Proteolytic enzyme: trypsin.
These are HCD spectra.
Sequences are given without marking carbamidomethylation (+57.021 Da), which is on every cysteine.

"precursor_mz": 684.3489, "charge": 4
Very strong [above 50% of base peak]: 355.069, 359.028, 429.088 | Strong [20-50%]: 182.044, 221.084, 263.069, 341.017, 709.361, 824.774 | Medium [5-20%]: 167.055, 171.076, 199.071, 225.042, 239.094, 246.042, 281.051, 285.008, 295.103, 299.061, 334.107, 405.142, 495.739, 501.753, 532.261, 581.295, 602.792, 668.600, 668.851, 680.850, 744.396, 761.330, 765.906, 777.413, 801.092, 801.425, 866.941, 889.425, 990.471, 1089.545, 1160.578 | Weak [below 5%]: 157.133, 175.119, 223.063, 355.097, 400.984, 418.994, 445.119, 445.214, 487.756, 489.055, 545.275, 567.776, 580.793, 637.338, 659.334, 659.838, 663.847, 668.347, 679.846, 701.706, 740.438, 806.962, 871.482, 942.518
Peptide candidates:
* DM(ox)AAVQRTLMALGSLAVTKNDGHYR (0.99)
Modifications: oxidation on M2
Chemical formula: C115H192N36O37S2
Calculated mass: 2733.3691 Da
Explained intensity: 40%
Bond coverage: 18 of 24
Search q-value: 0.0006
Stretches of unproven order: D1-M2, R7-T8, T18-K19, N20-D21, G22-Y24
Peak annotations: 175.12 = y1, 199.07 = b2-CH4SO, 263.07 = b2, 334.11 = b3, 405.14 = b4, 445.21 = b8++, 495.74 = y8++, 501.75 = b9++, 532.26 = y4, 545.28 = y9++, 580.79 = y10++, 581.30 = y10++ isotope, 602.79 = b11++, 637.34 = y11++, 659.33 = b12++, 659.84 = b12++ isotope, 668.35 = prec-CH4SO++++, 668.60 = prec-CH4SO++++ isotope, 668.85 = prec-CH4SO++++ 2nd isotope, 679.85 = prec-H2O++++, 680.85 = y12++, 701.71 = y19+++, 709.36 = y13++, 744.40 = y20+++, 761.33 = y6, 765.91 = y14++, 777.41 = y21+++, 801.09 = y22+++, 801.43 = y15++, 824.77 = y23+++, 866.94 = y16++, 889.43 = b8, 990.47 = y8, 1089.55 = y9, 1160.58 = y10